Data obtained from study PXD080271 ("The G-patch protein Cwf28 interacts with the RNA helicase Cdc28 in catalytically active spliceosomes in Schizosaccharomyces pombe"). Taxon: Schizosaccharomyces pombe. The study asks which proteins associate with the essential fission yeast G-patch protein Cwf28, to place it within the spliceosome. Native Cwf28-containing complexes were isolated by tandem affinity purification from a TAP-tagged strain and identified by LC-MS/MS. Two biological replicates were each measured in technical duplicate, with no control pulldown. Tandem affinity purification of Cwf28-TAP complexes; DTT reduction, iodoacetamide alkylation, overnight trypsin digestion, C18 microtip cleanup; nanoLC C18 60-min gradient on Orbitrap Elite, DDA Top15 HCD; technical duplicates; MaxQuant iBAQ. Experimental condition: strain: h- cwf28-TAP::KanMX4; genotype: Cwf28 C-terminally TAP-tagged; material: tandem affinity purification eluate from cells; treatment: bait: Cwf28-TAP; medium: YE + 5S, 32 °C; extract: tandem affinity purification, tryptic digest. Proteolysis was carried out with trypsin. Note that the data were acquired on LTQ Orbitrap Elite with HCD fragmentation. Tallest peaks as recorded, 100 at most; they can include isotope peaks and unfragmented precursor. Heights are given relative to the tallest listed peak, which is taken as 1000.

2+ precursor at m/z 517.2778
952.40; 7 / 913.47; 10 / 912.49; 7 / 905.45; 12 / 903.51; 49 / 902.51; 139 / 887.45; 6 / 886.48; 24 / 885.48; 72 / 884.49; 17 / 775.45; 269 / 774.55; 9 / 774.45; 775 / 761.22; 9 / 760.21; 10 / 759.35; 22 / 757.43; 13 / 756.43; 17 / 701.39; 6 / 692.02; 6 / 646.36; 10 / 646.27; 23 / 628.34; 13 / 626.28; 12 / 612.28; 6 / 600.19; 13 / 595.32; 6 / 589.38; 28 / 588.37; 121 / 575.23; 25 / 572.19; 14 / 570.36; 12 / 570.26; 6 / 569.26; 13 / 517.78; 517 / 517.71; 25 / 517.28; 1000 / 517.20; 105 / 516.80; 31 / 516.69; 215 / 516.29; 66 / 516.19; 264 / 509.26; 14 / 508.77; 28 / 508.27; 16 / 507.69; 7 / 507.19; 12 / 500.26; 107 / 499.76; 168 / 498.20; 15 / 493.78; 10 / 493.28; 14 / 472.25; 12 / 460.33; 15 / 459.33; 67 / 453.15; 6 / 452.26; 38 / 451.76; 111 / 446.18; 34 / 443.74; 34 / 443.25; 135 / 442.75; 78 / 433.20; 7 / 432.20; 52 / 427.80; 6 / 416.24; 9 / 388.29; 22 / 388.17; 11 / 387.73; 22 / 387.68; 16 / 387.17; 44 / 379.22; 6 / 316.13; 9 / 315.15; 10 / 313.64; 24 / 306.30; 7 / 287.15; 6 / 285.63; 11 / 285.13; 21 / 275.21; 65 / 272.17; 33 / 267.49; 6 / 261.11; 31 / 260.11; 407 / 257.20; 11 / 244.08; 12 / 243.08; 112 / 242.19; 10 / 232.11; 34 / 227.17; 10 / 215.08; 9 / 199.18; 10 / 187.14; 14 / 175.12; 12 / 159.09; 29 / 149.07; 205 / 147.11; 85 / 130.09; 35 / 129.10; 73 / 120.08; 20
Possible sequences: {"MQWEALKK": 0.99}
Mods: none; Mass error: -1.5 ppm; Bond coverage: 7 of 7; Observed mass: 1032.541 Da; Stretches of unproven order: none
Peak labels:
129.10 → y1-H2O
130.09 → y1-NH3
147.11 → y1
159.09 → imm W
232.11 → a2
242.19 → LK internal
243.08 → b2-NH3
244.08 → b2-NH3 isotope
257.20 → y2-H2O
260.11 → b2
261.11 → b2 isotope
275.21 → y2
287.15 → QW-CO internal
315.15 → QW internal
316.13 → WE internal
379.22 → y6-NH3++
387.73 → y6++
388.29 → y3
442.75 → y7-H2O++
443.25 → y7-NH3++
443.74 → y7-NH3++ isotope
446.18 → b3
451.76 → y7++
452.26 → y7++ isotope
459.33 → y4
460.33 → y4 isotope
508.27 → precursor-H2O++
508.77 → precursor-NH3++
517.28 → precursor++
517.78 → precursor++ isotope
570.36 → y5-H2O
575.23 → b4
588.37 → y5
589.38 → y5 isotope
756.43 → y6-H2O
757.43 → y6-NH3
759.35 → b6
774.45 → y6
775.45 → y6 isotope
884.49 → y7-H2O
885.48 → y7-NH3
887.45 → b7
902.51 → y7
903.51 → y7 isotope